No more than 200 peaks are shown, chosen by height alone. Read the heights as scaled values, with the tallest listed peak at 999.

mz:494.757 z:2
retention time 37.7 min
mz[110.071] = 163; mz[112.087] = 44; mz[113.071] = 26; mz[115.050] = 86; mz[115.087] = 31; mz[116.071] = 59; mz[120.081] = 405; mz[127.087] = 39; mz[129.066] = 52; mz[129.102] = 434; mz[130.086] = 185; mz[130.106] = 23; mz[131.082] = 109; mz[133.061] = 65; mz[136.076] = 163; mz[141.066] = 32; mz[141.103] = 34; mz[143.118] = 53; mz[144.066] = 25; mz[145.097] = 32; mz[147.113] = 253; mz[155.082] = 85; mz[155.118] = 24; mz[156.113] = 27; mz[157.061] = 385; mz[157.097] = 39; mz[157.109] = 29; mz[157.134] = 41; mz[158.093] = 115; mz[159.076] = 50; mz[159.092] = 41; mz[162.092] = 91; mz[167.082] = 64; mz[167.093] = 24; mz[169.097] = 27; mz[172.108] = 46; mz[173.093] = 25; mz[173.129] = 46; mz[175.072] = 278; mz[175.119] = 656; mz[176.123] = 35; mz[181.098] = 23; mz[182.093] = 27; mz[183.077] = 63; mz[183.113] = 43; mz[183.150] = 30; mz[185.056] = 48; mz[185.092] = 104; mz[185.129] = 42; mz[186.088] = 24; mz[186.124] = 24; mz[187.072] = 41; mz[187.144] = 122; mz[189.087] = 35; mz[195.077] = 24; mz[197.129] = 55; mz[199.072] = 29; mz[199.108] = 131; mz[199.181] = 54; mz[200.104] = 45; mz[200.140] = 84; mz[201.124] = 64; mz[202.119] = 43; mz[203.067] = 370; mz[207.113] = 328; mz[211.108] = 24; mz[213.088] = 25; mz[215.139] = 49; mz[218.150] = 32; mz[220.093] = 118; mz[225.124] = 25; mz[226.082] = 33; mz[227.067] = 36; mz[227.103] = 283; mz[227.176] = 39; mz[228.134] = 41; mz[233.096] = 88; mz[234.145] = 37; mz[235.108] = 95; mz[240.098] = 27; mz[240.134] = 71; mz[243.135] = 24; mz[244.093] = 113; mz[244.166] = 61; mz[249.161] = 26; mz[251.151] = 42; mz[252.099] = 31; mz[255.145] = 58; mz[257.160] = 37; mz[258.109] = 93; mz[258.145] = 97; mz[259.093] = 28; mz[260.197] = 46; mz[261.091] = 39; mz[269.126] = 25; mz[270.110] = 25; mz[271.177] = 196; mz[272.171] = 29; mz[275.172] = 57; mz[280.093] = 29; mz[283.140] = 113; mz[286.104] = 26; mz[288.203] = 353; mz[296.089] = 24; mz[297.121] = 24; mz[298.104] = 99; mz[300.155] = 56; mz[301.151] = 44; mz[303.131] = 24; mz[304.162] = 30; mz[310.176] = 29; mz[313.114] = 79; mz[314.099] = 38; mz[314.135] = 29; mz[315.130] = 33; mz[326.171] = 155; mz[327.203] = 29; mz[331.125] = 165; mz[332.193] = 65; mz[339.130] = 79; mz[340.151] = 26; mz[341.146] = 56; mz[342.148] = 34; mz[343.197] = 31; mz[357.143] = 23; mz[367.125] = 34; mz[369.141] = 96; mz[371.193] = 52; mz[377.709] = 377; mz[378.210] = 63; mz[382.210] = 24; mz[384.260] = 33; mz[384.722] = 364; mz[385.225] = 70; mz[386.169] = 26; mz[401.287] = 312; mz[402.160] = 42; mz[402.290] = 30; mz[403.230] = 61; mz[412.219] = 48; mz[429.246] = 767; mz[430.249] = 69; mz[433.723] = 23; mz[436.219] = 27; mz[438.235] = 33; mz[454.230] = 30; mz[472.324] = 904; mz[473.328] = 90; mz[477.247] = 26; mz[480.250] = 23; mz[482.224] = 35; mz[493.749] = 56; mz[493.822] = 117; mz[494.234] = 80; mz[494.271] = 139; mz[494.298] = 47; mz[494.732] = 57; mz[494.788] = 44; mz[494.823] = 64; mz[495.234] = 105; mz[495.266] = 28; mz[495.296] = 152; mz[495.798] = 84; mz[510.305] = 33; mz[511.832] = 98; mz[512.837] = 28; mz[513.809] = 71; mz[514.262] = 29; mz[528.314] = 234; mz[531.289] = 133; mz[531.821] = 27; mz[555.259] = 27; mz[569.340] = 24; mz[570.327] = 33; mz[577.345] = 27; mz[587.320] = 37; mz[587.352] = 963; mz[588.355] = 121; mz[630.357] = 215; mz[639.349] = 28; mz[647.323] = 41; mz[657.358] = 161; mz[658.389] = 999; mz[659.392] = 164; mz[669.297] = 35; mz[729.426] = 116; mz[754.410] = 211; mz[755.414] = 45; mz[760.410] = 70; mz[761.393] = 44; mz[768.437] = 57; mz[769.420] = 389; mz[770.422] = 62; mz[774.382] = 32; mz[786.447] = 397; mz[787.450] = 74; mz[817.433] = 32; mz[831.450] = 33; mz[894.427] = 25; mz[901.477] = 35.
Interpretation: SDQADAILR [99%]
Chemical formula: C40H69N13O16 | Monoisotopic mass: 987.4985 Da | Intensity explained: 42% | Cleavages seen: 8 of 8 | From protein: Interphotoreceptor matrix proteoglycan 2 (IMPG2, Q9BZV3) | Location: 736-744 | Taxon: Homo sapiens | Measured neutral mass: 987.499 Da
Identified fragments: {"112.087": "immonium R-NH3", "157.109": "y1-H2O", "157.134": "internal AI-CO", "158.093": "y1-NH3", "159.076": "internal AD-CO", "172.108": "internal QA-CO", "175.072": "a2", "175.119": "y1", "176.123": "y1 isotope", "185.056": "b2-H2O", "185.129": "internal AI", "187.072": "internal AD", "199.181": "internal IL-CO", "200.104": "internal QA", "203.067": "b2", "227.176": "internal IL", "244.093": "internal DQ", "258.109": "internal ADA", "271.177": "y2-NH3", "288.203": "y2", "300.155": "internal DAI", "303.131": "a3", "313.114": "b3-H2O", "314.099": "b3-NH3", "315.130": "internal DQA", "331.125": "b3", "371.193": "internal ADAI", "384.260": "y3-NH3", "384.722": "y7-H2O++", "385.225": "y7-H2O++ isotope", "386.169": "internal QADA", "401.287": "y3", "402.160": "b4", "402.290": "y3 isotope", "472.324": "y4", "473.328": "y4 isotope", "569.340": "y5-H2O", "570.327": "y5-NH3", "587.352": "y5", "588.355": "y5 isotope", "658.389": "y6", "659.392": "y6 isotope", "768.437": "y7-H2O", "769.420": "y7-NH3", "770.422": "y7-NH3 isotope", "786.447": "y7", "787.450": "y7 isotope", "901.477": "y8"}

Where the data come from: Species sampled: Homo sapiens. Recorded for this sample: clinical group: histologically normal; time: adult; material: retina; extract: SDS-PAGE gel protein fractionation; method: gel fractionation, LTQ Orbitrap Elite; fraction: 04. Enzyme: trypsin. Peptides were fragmented with HCD.